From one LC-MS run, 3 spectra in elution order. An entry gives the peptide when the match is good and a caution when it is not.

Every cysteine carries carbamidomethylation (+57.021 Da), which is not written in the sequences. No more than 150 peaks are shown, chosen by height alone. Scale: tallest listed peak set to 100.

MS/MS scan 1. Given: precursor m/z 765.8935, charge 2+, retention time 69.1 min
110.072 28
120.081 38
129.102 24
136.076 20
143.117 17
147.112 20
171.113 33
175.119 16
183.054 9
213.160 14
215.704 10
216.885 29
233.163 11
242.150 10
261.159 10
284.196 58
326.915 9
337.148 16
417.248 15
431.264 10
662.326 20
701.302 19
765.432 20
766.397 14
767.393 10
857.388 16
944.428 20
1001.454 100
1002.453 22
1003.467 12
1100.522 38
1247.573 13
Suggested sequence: unknown
Observed mass: 1529.772 Da

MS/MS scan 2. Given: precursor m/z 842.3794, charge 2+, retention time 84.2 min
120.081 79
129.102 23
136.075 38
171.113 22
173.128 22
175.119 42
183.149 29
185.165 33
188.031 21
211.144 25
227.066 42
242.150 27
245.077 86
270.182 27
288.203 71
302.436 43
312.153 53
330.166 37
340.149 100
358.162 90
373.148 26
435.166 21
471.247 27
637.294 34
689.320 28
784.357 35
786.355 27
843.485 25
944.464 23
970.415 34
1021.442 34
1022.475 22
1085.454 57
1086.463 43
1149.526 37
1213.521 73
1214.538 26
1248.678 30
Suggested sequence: [Acetyl]-DSLLQDGEFSM[Oxidation]DLR (probable)
Precursor mass error: -0.9 ppm | Bond coverage: 9 of 13 | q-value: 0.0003 | Protein's organism: Homo sapiens | Observed mass: 1682.744 Da
Interpreted peaks: imm. F (120.081); y1 (175.119); b2-H2O (227.066); internal LQ (242.150); b2 (245.077); y2 (288.203); a3 (330.166); b3-H2O (340.149); b3 (358.162); b4 (471.247); y5 (637.294); y6 (784.357); y8 (970.415); y9 (1085.454); y9 13C (1086.463); y10 (1213.521)

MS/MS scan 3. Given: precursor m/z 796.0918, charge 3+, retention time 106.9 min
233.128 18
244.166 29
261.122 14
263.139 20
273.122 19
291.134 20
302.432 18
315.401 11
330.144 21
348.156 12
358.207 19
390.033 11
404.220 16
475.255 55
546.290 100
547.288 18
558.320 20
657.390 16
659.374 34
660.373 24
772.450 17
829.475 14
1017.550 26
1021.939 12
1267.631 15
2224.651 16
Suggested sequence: [Delta:H(2)C(2)]-YTIAALLSPYSYSTTAVVTNPK (probable)
Precursor mass error: +2.8 ppm | Bond coverage: 13 of 21 | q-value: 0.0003 | Protein's organism: Homo sapiens | Observed mass: 2385.254 Da
Interpreted peaks: internal PY-CO (233.128); y2 (244.166); internal PY (261.122); a2 (263.139); b2-H2O (273.122); b2 (291.134); internal SPY-H2O (330.144); internal SPY (348.156); y3 (358.207); b3 (404.220); b4 (475.255); b5 (546.290); y5 (558.320); y6 (657.390); b6 (659.374); b6 13C (660.373); b7 (772.450); y8 (829.475); y10 (1017.550); y12 (1267.631)

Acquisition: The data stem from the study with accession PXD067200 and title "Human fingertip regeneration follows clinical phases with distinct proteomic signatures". The sample was taken from Homo sapiens. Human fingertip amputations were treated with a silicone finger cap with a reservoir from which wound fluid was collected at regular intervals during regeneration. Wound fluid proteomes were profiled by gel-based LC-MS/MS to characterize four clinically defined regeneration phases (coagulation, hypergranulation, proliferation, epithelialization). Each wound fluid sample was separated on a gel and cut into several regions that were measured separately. Conditions of this sample: material: wound fluid; clinical group: fingertip amputation wound; treatment: silicone finger cap. Digestion was done with trypsin. Spectrometer: Q Exactive HF.